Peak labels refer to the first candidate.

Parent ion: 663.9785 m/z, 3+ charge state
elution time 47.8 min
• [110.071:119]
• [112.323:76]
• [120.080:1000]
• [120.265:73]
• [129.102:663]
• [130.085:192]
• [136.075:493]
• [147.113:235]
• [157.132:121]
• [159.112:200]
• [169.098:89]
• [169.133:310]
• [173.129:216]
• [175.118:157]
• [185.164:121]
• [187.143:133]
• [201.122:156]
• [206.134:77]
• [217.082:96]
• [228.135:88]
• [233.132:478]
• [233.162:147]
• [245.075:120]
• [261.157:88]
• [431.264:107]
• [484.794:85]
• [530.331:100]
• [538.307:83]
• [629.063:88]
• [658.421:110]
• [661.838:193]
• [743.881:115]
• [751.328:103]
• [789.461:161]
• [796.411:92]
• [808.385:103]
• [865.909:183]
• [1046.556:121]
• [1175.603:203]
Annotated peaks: 175.12 y(1), 530.33 y(4), 658.42 y(5), 789.46 y(6), 1046.56 y(8), 1175.60 y(9), 661.84 y(10)^2, 751.33 b(6)-CH4SO, 233.13 a(2), 217.08 internal DE-CO, 245.08 internal DE, 120.08 Imm-F, 136.08 Imm-Y
Best hit: M(ox)LDEYFEEQMKEIIR (prob. 0.99)
Chemical formula: C87H136N20O29S2
Calculated monoisotopic mass: 1988.9224 Da
Error: -4.4 ppm
Matched intensity: 46%
Cleavages seen: 7 of 14
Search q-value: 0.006
Observed mass: 1988.914 Da

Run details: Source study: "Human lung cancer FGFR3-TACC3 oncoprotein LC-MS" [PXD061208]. Sampled organism(s): Homo sapiens. Sample conditions: strain: A549; material: cell lysate immunoprecipitate; genotype: FGFR3 overexpression; extract: anti-FLAG immunoprecipitation. enzyme=trypsin. Setup: Orbitrap Exploris 480, HCD.